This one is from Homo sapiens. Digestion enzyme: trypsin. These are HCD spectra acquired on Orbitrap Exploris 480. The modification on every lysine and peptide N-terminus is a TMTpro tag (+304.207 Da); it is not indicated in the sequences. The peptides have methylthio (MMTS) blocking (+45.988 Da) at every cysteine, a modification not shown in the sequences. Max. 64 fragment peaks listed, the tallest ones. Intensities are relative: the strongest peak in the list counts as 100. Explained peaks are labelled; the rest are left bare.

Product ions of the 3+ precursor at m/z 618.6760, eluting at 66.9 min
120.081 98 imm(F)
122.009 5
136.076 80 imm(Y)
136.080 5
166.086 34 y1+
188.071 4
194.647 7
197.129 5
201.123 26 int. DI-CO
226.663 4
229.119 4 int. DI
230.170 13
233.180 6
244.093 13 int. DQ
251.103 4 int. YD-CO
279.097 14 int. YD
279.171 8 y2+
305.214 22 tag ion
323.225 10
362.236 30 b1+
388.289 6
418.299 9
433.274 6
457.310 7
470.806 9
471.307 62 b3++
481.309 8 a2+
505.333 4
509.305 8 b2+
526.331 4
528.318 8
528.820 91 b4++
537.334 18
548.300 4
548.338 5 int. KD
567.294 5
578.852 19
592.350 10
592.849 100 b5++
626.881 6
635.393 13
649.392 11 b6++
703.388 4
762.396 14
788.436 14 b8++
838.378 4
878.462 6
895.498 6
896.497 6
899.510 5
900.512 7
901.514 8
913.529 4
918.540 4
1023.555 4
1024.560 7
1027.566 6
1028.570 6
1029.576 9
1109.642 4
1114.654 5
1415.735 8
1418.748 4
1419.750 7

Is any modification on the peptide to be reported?
None.

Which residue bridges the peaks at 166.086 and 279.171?
The gap amounts to 113.085; the matching residue is leucine or isoleucine (L/I) at residue mass 113.084.

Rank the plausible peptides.
GFKDQIYDIF, near certain

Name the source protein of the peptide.
Eukaryotic initiation factor 4A-I (EIF4A1, P60842), residues 191 to 200.

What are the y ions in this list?
y1 and y2.

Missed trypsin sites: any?
The sequence shows 1: after K3.